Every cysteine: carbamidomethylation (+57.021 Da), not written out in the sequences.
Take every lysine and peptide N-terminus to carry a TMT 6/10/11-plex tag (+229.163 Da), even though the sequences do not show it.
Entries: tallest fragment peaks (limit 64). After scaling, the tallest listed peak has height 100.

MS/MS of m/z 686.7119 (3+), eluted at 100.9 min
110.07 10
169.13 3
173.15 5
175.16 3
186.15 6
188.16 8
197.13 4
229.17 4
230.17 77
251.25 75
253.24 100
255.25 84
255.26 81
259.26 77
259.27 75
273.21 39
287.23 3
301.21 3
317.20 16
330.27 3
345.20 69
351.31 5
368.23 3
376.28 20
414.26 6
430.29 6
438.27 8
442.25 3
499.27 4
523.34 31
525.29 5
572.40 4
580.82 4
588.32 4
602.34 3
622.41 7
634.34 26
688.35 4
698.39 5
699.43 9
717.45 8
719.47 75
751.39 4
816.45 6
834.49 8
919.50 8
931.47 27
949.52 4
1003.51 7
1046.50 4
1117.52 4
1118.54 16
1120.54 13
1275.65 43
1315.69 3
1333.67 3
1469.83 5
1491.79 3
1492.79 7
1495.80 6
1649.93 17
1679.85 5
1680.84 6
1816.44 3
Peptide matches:
  DPM(ox)YKDDPVFK, almost certain
Modified residues: oxidation on M3
Chemical formula: C86[13C]12H151N16[15N]3O26S
Calculated mass: 2057.1112 Da
Backbone bonds with an ion: 9 of 10
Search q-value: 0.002
Organism: Mytilus galloprovincialis
Measured neutral mass: 2057.114 Da
Fragment assignments: 376.28 = y1+ +K | 523.34 = y2+ +F | 622.41 = y3+ +V | 719.47 = y4+ +P | 834.49 = y5+ +D | 949.52 = y6+ +D | 1469.83 = y8+ +YK | 345.20 = b1+ +D | 442.25 = b2+ +P | 1649.93 = y10-CH4SO+ | 525.29 = b3-CH4SO+ | 688.35 = b4-CH4SO+ | 1275.65 = b7-CH4SO+ | 317.20 = a1+ | 414.26 = a2+ | 588.32 = KDD internal | 751.39 = YKDD internal | 230.17 = whole tag

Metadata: Taxonomy: Mytilus galloprovincialis. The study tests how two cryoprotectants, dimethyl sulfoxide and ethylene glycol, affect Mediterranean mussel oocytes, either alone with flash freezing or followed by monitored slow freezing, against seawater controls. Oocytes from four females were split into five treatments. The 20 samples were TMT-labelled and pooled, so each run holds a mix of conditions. The sample was digested using trypsin. Instrument used: LTQ Orbitrap Elite.